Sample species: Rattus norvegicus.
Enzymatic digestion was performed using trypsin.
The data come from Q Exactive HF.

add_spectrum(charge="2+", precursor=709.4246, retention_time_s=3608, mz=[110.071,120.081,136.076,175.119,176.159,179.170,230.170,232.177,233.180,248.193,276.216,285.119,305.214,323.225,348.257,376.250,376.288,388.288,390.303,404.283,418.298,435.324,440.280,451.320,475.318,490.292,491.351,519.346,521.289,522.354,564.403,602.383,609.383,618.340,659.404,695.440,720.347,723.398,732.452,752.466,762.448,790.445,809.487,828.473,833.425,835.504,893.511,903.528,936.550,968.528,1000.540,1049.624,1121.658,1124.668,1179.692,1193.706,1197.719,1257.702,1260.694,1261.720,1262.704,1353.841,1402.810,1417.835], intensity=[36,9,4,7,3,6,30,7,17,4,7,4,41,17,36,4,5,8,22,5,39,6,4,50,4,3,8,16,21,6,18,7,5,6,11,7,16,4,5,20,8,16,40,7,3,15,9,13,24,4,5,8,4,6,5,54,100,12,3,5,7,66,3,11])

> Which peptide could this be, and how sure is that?
[TMTpro]-LTM[Oxidation]GMLK[TMTpro]
Estimated confidence: 0.99
Close rivals: -

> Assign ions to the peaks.
305.214 is intact tag; 390.303 is a1; 418.298 is b1; 451.320 is y1; 491.351 is a2; 519.346 is b2; 564.403 is y2; 602.383 is b3-CH4SO; 659.404 is b4-CH4SO; 695.440 is y3; 723.398 is b4; 752.466 is y4; 790.445 is b5-CH4SO; 835.504 is y5-CH4SO; 903.528 is b6-CH4SO; 936.550 is y6-CH4SO; 1000.540 is y6; 1417.835 is precursor

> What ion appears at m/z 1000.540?
The ion y6 accounts for m/z 1000.540: the last 6 residues (TMGMLK), charge 1+.

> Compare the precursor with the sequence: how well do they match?
Compared with the calculated m/z (709.4238), the error amounts to +1.2 ppm.

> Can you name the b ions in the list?
b1, b2 and b4.